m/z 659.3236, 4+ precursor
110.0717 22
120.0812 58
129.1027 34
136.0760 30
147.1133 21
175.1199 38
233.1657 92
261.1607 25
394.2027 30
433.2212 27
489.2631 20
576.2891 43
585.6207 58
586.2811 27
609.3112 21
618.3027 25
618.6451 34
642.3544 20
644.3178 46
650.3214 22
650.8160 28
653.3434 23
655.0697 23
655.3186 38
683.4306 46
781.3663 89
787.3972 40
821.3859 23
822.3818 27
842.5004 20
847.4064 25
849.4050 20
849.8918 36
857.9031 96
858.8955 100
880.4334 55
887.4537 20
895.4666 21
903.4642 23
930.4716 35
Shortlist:
1) RFEPNMSDDKRQHLVYEWQR [probable, 90%]
Mods: none
Chemical formula: C115H172N36O34S
Calculated monoisotopic mass: 2633.2557 Da
Intensity explained: 42%
Bonds covered: 9 of 19
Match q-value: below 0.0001
Protein: Glycerol kinase (glpK, Q726H4)
Position in protein: 467-486
Taxon: Nitratidesulfovibrio vulgaris
Measured neutral mass: 2633.265 Da
Peak identities: 781.3663 = y5+, 585.6207 = b14+++, 120.0812 = imm F, 880.4334 = y6+, 644.3178 = b5+, 655.3186 = prec-NH3++++ 13C, 175.1199 = y1+, 930.4716 = y14++, 618.6451 = b15+++, 136.0760 = imm Y, 433.2212 = b3+, 618.3027 = y4+, 655.0697 = prec-NH3++++, 821.3859 = b13++, 110.0717 = imm H, 489.2631 = y3+

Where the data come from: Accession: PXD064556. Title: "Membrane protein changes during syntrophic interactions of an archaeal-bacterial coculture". Organisms in this study: Nitratidesulfovibrio vulgaris str. Hildenborough and Methanococcus maripaludis S2. Sample details: material: whole cells; medium: CCMA medium, anaerobic, 37 °C; time: stationary phase. Proteolysis: trypsin. Acquisition: HCD on Orbitrap Exploris 480.